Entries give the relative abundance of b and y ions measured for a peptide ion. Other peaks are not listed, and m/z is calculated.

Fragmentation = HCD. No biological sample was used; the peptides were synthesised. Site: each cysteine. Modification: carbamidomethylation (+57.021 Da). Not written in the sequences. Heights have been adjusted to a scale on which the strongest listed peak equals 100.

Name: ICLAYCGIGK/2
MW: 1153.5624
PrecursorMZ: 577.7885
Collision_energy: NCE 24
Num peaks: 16
147.113 1 y1
204.134 8 y2
274.122 63 b2
374.240 3 y4
387.206 15 b3
441.231 2 y8 2+
458.243 7 b4
521.246 30 y9 2+
534.270 7 y5
621.307 2 b5
697.334 22 y6
768.371 50 y7
838.359 2 b7
881.455 100 y8
951.443 3 b8
1041.486 21 y9

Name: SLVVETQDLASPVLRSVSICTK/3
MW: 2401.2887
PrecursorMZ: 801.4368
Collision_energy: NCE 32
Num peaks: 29
147.113 9 y1
201.123 100 b2
248.160 12 y2
300.192 76 b3
399.260 13 b4
408.191 27 y3
521.275 5 y4
528.303 5 b5
608.307 12 y5
630.361 16 y11 2+
673.877 16 y12 2+
707.376 4 y6
709.395 28 y13 2+
765.937 24 y14 2+
794.408 3 y7
823.451 29 y15 2+
887.480 21 y16 2+
938.004 43 y17 2+
950.509 5 y8
985.520 7 b9
1002.525 39 y18 2+
1052.059 34 y19 2+
1063.593 3 y9
1101.594 10 y20 2+
1259.714 20 y11
1346.746 14 y12
1417.783 11 y13
1530.867 4 y14
1645.894 3 y15

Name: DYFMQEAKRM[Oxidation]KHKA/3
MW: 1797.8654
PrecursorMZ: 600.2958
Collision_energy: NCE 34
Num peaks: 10
218.150 42 y2
279.098 77 b2
355.209 31 y3
426.166 19 b3
493.290 8 y8 2+
557.811 12 y9 2+
621.840 38 y10 2+
630.339 4 y5
687.361 88 y11 2+
760.895 100 y12 2+

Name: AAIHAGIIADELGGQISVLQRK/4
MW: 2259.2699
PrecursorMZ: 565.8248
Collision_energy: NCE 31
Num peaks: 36
143.081 1 b2
147.113 2 y1
303.214 5 y2
317.687 1 b7 2+
365.732 2 y6 2+
374.229 3 b8 2+
393.224 8 b4
400.247 2 y11 3+
409.748 2 b9 2+
422.274 5 y7 2+
431.272 9 y3
464.262 8 b5
486.303 3 y8 2+
514.814 13 y9 2+
521.283 28 b6
531.783 1 b11 2+
543.325 100 y10 2+
599.867 52 y11 2+
634.367 80 b7
643.425 10 y5
664.388 22 y12 2+
705.395 4 b21 3+
721.902 46 y13 2+
730.457 43 y6
747.451 34 b8
757.420 38 y14 2+
813.962 2 y15 2+
818.488 8 b9
843.541 17 y7
933.515 12 b10
934.534 6 y18 2+
971.600 3 y8
1028.621 3 y9
1062.558 15 b11
1085.643 12 y10
1198.727 1 y11

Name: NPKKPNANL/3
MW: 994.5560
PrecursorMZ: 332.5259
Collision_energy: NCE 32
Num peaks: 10
132.102 39 y1
212.103 40 b2
283.176 6 b5 2+
340.198 13 b3
375.716 100 b7 2+
432.738 10 b8 2+
468.293 5 b4
565.346 8 b5
679.389 5 b6
750.426 42 b7

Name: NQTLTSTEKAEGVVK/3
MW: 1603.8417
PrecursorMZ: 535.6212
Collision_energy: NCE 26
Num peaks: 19
147.113 5 y1
243.109 22 b2
246.181 3 y2
344.156 3 b3
365.727 2 y7 2+
402.271 2 y4
430.248 1 y8 2+
480.772 6 y9 2+
531.314 2 y5
574.812 30 y11 2+
602.351 5 y6
631.354 34 y12 2+
680.341 2 b13 2+
681.877 100 y13 2+
745.907 4 y14 2+
859.488 2 y8
960.536 2 y9
1047.568 2 y10
1148.616 2 y11

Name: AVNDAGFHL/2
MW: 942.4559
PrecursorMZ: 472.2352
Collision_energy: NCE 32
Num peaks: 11
132.102 8 y1
171.113 42 b2
269.161 100 y2
387.182 1 y7 2+
400.183 3 b4
416.229 15 y3
473.251 30 y4
544.288 45 y5
659.315 27 y6
773.358 78 y7
872.426 2 y8

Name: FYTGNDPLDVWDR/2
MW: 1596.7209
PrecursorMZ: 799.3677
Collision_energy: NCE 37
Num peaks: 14
175.119 41 y1
290.146 8 y2
311.139 15 b2
412.187 3 b3
450.732 4 y7 2+
476.225 20 y3
575.294 51 y4
690.321 17 y5
803.405 7 y6
900.457 100 y7
1015.484 6 y8
1129.527 3 y9
1186.549 11 y10
1287.596 12 y11

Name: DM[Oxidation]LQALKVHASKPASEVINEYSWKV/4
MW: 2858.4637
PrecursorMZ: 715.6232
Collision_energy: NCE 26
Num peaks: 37
118.086 12 y1
246.181 47 y2
263.070 71 b2
376.154 18 b3
432.261 12 y3
458.252 6 b8 2+
463.224 12 y7 2+
504.212 6 b4
519.293 29 y4
519.766 18 y8 2+
569.301 12 y9 2+
574.966 35 b16 3+
607.989 100 b17 3+
645.684 29 b18 3+
648.999 6 y17 3+
682.356 53 y5
683.698 18 b19 3+
724.720 6 y19 3+
726.712 29 b20 3+
753.909 12 b14 2+
762.414 12 y20 3+
786.094 29 y21 3+
810.077 12 b22 3+
811.398 35 y6
828.780 18 y22 3+
861.946 24 b16 2+
866.474 65 y23 3+
904.465 6 y16 2+
911.480 53 b17 2+
915.486 6 y24 3+
925.441 82 y7
968.022 18 b18 2+
972.994 12 y17 2+
1038.526 35 y8
1089.565 12 b20 2+
1137.594 6 y9
1214.612 6 b22 2+

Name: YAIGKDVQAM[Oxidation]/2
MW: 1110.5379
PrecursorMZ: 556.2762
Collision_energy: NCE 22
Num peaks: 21
166.053 52 y1
235.108 100 b2
237.090 65 y2
348.192 18 b3
365.149 12 y3
405.213 2 b4
438.235 4 b8 2+
439.226 66 y8 2+
464.217 2 y4
473.753 6 b9 2+
474.745 7 y9 2+
533.308 2 b5
579.244 2 y5
648.335 4 b6
707.339 6 y6
747.404 13 b7
764.361 84 y7
875.462 40 b8
877.445 87 y8
946.499 34 b9
948.482 16 y9

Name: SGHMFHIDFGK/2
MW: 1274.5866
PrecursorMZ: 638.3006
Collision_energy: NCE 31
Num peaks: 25
145.061 3 b2
147.113 27 y1
204.134 57 y2
282.120 100 b3
349.147 6 b6 2+
351.203 87 y3
405.689 2 b7 2+
413.160 40 b4
463.203 34 b8 2+
466.230 46 y4
497.744 3 y8 2+
536.737 4 b9 2+
560.229 31 b5
565.248 9 b10 2+
566.274 61 y9 2+
579.314 28 y5
594.785 9 y10 2+
697.287 36 b6
716.373 37 y6
810.372 16 b7
863.441 57 y7
925.398 46 b8
994.482 58 y8
1072.467 9 b9
1129.488 9 b10